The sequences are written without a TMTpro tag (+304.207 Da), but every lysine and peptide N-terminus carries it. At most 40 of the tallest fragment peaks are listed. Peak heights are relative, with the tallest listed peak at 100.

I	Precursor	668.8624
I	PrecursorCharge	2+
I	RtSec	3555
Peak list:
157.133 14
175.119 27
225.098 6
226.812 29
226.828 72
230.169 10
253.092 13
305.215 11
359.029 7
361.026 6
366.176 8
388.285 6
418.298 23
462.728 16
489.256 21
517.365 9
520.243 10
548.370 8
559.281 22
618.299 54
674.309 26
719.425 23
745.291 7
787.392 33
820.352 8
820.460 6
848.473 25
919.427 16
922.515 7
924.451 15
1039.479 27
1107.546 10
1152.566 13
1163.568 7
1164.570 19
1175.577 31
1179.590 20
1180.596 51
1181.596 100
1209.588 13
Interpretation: LVSDEWQR - firm, 99%
Mods: only the fixed ones | Monoisotopic mass: 1335.7108 Da | Precursor error: -0.4 ppm | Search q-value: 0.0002 | Precursor neutral mass: 1335.710 Da
Peak labels: 175.119 = y1, 305.215 = cleaved tag, 418.298 = b1, 489.256 = y3, 517.365 = b2, 618.299 = y4, 719.425 = b4, 820.352 = y6, 848.473 = b5, 919.427 = y7

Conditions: The digest was prepared with trypsin. Acquisition instrument: Orbitrap Fusion Lumos.